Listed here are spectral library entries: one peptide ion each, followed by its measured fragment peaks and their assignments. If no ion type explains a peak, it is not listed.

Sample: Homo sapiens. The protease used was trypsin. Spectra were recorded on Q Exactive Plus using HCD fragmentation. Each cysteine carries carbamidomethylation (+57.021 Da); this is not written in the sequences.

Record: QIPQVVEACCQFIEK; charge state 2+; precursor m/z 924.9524
(1607.7561, 259) = y13
(1382.6406, 317) = y11
(1283.5774, 429) = y10
(1184.5059, 420) = y9
(984.4268, 172) = y7
(804.3802, 281) = y13++
(553.3012, 63) = int. PQVVE
(548.3167, 31) = b5-H2O
(536.3054, 66) = y4
(450.2330, 39) = b4-NH3
(424.2544, 152) = int. PQVV
(389.2408, 36) = y3
(339.2013, 39) = b3
(325.1874, 663) = int. PQV
(276.1551, 59) = y2
(258.1440, 112) = y2-H2O
(242.1496, 175) = b2
(228.1338, 40) = int. QV
(226.1183, 1000) = int. PQ
(224.1390, 103) = b2-H2O
(214.1546, 567) = a2
(198.1240, 139) = int. PQ-CO
(147.1127, 148) = y1
(129.1022, 55) = y1-H2O
(120.0809, 173) = immonium F
(101.0714, 60) = a1
Assignment confidence: 0.99

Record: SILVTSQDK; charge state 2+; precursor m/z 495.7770
(790.4305, 341) = y7
(677.3445, 239) = y6
(578.2781, 328) = y5
(560.2657, 24) = y5-H2O
(477.2286, 122) = y4
(432.1715, 24) = int. TSQD
(390.1981, 26) = y3
(373.1694, 23) = y3-NH3
(372.1862, 26) = y3-H2O
(314.2071, 110) = b3
(262.1393, 62) = y2
(213.1586, 59) = int. LV
(201.1232, 377) = b2
(185.1646, 125) = int. LV-CO
(183.1116, 24) = b2-H2O
(173.1282, 1000) = a2
(147.1127, 111) = y1
(130.0860, 60) = y1-NH3
(129.1024, 181) = y1-H2O
(101.0713, 125) = immonium Q
Assignment confidence: 0.99

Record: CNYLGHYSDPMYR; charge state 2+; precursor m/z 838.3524
(1125.4811, 242) = y9
(1110.4263, 88) = b9
(1068.4574, 46) = y8
(931.4060, 148) = y7
(768.3375, 101) = y6
(745.3085, 42) = b6
(701.3107, 33) = y11++
(566.2763, 1000) = y4
(563.2421, 47) = y9++
(534.7363, 38) = y8++
(503.1868, 29) = int. HYSD
(438.1454, 244) = b3
(410.1470, 100) = a3
(338.1829, 25) = y2
(275.0811, 312) = b2
(258.0556, 45) = b2-NH3
(195.0868, 25) = int. GH
(175.1195, 184) = y1
(136.0758, 125) = immonium Y
(133.0434, 51) = a1
(110.0718, 191) = immonium H
Assignment confidence: 0.99